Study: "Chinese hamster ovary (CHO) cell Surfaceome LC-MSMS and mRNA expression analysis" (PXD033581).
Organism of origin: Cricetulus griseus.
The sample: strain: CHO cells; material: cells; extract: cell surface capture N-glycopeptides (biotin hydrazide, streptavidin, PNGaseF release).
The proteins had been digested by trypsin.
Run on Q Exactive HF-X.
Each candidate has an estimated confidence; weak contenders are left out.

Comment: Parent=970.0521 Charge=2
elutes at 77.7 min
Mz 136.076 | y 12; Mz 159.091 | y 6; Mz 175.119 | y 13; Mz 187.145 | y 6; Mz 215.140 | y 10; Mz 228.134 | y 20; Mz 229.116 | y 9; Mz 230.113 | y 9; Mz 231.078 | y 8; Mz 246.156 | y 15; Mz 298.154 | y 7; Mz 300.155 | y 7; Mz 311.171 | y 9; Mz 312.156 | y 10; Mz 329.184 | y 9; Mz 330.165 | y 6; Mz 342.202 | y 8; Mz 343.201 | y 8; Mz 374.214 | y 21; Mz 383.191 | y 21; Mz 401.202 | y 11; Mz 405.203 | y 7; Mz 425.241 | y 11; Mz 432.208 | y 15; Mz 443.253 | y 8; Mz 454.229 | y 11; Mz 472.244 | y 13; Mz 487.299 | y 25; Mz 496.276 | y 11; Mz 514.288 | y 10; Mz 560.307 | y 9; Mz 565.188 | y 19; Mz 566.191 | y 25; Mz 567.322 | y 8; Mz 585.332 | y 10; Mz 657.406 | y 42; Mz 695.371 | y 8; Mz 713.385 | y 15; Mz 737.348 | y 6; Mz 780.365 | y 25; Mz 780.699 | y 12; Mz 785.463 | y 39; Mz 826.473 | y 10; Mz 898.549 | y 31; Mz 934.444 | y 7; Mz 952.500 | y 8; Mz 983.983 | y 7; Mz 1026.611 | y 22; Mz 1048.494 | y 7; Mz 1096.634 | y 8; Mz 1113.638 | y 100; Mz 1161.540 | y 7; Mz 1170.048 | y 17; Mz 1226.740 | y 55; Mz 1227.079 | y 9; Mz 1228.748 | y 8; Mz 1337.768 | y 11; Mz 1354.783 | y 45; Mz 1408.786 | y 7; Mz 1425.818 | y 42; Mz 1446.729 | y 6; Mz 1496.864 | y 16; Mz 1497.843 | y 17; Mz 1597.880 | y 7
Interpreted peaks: y1 (175.12); y2 (246.16); y3 (374.21); y4 (487.30); y6 (657.41); y7 (785.46); y8 (898.55); y9 (1026.61); y10 (1113.64); y12 (1354.78); y13 (1425.82); y14 (1496.86); b2 (229.12); b3 (342.20); b4 (443.25); b5 (514.29); b7 (713.39); b8 (826.47); y12-NH3 (1337.77); y13-NH3 (1408.79); b4-H2O (425.24); b5-H2O (496.28); b7-H2O (695.37); internal LT-CO (187.15); internal LT (215.14); internal QLS-H2O (311.17); internal N[+0.9840]LT-H2O (312.16); internal QLS (329.18); internal N[+0.9840]LT (330.17); internal N[+0.9840]LTA (401.20)
Possible identities: {"LN[+0.9840]LTAAQLSQLQGLLQAR": "90%"}
Mods: deamidation on N2 | Theoretical neutral mass: 1938.0898 Da | Backbone bonds with an ion: 15 of 17 | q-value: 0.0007 | Species: Cricetulus griseus | Measured neutral mass: 1938.090 Da | Residues the ladder does not order: L1-N2, G13-L14